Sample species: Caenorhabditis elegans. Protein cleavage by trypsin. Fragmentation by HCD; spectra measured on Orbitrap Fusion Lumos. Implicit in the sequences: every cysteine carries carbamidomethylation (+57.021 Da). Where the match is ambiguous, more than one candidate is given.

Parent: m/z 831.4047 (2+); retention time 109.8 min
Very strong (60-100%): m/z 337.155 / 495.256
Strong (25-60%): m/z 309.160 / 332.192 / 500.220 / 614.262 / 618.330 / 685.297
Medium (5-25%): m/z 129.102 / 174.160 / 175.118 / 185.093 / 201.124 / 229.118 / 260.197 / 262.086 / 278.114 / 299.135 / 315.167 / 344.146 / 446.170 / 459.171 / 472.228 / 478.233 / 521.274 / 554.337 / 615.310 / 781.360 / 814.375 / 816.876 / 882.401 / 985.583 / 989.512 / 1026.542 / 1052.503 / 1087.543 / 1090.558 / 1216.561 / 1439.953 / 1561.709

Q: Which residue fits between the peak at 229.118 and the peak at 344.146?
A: Difference 115.028, in line with aspartate (D) (residue mass 115.027).

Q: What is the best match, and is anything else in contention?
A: DLDDLTGTNVPNM(+15.99)IK (0.99)

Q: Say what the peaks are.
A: 260.197 = y2, 521.274 = y4, 618.330 = y5, 989.512 = y9, 495.256 = y9++, 1090.558 = y10, 229.118 = b2, 344.146 = b3, 459.171 = b4, 129.102 = y1-H2O, 201.124 = a2, 315.167 = internal TNV

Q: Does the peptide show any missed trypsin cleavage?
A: No site was missed.